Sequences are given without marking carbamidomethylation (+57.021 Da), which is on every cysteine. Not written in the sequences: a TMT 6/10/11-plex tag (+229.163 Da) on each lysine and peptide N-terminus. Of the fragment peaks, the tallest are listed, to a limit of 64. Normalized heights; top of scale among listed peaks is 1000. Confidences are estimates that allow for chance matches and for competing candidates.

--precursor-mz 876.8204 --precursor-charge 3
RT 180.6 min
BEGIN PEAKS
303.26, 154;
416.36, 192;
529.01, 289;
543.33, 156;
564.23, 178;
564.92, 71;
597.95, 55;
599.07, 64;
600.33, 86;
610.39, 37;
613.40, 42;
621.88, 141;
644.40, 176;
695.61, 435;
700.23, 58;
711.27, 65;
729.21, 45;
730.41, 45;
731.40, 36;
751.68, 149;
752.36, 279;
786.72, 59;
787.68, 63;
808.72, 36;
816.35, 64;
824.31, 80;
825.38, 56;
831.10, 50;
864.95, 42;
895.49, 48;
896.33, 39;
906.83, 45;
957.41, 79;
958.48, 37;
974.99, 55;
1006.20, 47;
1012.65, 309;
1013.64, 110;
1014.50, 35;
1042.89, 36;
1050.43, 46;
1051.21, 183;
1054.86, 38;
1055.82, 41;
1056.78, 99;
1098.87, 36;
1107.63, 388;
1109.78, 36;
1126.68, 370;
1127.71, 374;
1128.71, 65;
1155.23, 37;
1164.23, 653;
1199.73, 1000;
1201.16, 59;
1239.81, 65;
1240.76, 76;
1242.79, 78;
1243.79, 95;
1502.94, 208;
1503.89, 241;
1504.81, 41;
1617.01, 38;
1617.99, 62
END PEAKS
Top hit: TLVTPTDVADFINPVSEALLAGR
Match probability: 99%
Mods: only the fixed ones | Formula: C115[13C]4H195N28[15N]O37 | Calculated mass: 2627.4373 Da | Precursor error: +0.8 ppm | Intensity explained: 53% | Backbone bonds with an ion: 13 of 22 | Protein: Uncharacterized protein (PAPYR_1802, A0ABQ8US66) | Protein positions: 3961-3983 | Organism: Paratrimastix pyriformis
Fragment ions: [(303.26, "y3"), (416.36, "y4"), (600.33, "y6"), (816.35, "y8"), (1012.65, "y10"), (1126.68, "y11"), (564.23, "y11++"), (1239.81, "y12"), (751.68, "y14++"), (543.33, "b3"), (644.40, "b4"), (957.41, "b7"), (1056.78, "b8"), (529.01, "b8++"), (1127.71, "b9"), (1242.79, "b10"), (621.88, "b10++"), (695.61, "b11++"), (1502.94, "b12"), (752.36, "b12++"), (1617.01, "b13"), (1006.20, "b17-H2O++"), (958.48, "b7 isotope"), (1013.64, "y10 isotope"), (1128.71, "b9 isotope"), (1503.89, "b12 isotope")]

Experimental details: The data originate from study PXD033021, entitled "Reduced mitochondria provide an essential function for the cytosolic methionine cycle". Species: Paratrimastix pyriformis. The sample: material: cells; tmt channels: differential centrifugation subcellular fractions (LOPIT). Digestion: trypsin. Acquisition details: instrument Orbitrap Fusion, fragmentation CID. Expect fragment mass errors of up to 0.5 m/z.